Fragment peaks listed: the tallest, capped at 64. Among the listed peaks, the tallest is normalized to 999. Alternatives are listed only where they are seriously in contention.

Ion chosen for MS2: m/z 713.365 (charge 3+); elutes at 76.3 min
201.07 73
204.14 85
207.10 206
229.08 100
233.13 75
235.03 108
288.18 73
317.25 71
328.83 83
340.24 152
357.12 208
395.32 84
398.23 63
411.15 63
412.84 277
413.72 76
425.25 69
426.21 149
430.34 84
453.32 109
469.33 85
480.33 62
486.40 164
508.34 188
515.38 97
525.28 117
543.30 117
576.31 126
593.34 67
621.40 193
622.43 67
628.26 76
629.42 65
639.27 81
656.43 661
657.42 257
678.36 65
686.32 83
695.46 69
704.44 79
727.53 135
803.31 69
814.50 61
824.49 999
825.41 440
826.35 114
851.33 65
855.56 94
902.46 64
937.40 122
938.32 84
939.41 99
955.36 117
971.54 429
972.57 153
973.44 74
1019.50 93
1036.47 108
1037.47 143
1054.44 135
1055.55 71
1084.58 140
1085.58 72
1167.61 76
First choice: SFYNPGSDSVIFPAPELIGK
Estimated confidence: 99%
Modified residues: none
Calculated mass: 2137.0732 Da
Bonds covered: 11 of 19
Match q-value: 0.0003
Organism: Arabidopsis thaliana
Measured neutral mass: 2137.073 Da
Peptide ends: one end was not made by the enzyme
Fragment matches: 204.14 = y2 | 207.10 = a2 | 235.03 = b2 | 317.25 = y3 | 328.83 = y6 2+ | 398.23 = b3 | 412.84 = y8 2+ | 430.34 = y4 | 486.40 = y9 2+ | 543.30 = y10 2+ | 656.43 = y6 | 657.42 = y6 M+1 | 727.53 = y7 | 824.49 = y8 | 825.41 = y8 M+1 | 851.33 = b8-NH3 | 902.46 = b17-H2O 2+ | 937.40 = b9-H2O | 955.36 = b9 | 971.54 = y9 | 972.57 = y9 M+1 | 1036.47 = b10-H2O | 1054.44 = b10 | 1055.55 = b10 M+1 | 1084.58 = y10 | 1085.58 = y10 M+1 | 1167.61 = b11

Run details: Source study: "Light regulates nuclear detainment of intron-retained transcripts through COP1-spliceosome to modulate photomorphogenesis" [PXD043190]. The sample was obtained from Arabidopsis thaliana. Recorded for this sample: genotype: DCS5 overexpression (YFP tag); treatment: immunoprecipitation bait DCS5 (YFP tag). The proteins underwent trypsin digestion. Data were collected with HCD fragmentation on Orbitrap Fusion. Fragment masses are of low resolution, good to about 0.5 m/z.